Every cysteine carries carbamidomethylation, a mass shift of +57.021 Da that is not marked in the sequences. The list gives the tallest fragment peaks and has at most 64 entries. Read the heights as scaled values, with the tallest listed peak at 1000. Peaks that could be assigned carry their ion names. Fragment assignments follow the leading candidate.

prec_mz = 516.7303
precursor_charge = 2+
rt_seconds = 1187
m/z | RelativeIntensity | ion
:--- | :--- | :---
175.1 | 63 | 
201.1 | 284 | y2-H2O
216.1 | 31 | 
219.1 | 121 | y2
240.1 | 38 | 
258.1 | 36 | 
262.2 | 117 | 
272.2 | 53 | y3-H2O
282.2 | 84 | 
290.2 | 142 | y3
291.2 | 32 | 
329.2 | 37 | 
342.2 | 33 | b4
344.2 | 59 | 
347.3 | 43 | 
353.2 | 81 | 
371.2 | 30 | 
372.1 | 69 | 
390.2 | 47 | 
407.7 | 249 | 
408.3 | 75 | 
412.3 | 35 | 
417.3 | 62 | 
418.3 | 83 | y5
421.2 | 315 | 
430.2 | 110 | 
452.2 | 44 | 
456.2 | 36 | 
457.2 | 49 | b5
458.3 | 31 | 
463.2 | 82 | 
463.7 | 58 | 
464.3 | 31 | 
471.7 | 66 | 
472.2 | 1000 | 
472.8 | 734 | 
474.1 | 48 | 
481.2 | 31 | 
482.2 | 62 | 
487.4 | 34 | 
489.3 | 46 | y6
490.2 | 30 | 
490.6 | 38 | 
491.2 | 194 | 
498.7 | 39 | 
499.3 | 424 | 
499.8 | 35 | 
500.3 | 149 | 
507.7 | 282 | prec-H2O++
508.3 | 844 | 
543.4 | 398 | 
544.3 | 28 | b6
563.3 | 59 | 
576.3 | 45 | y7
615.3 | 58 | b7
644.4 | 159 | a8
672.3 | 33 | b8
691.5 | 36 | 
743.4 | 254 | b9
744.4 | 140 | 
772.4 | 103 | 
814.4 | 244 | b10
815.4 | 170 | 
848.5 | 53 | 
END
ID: QAAADSAGAAEA (99%)
Molecular formula: C40H65N13O19 | Monoisotopic mass: 1031.4520 Da | Matched intensity: 23% | Cleavages seen: 7 of 11 | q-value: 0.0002 | Protein match: CSD domain-containing protein (AB1Y20_000256, A0AB34K7L4) | Location: 174-185 | Taxon: Prymnesium parvum | Observed mass: 1031.446 Da | Order not fixed by the main ion series: Q1-A4, E11-A12

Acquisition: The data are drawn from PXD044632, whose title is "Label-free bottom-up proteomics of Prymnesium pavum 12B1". organism=Prymnesium parvum. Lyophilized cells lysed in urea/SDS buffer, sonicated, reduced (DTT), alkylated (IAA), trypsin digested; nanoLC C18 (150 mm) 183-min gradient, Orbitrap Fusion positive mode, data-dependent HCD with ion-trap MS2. Experimental condition: strain: 12B1; material: lyophilized cell pellet; extract: tryptic peptides (urea/SDS lysate). Digested with trypsin. The fragmentation method was CID, and the measurements were made on Orbitrap Fusion. Fragment masses are of low resolution, good to about 0.5 m/z.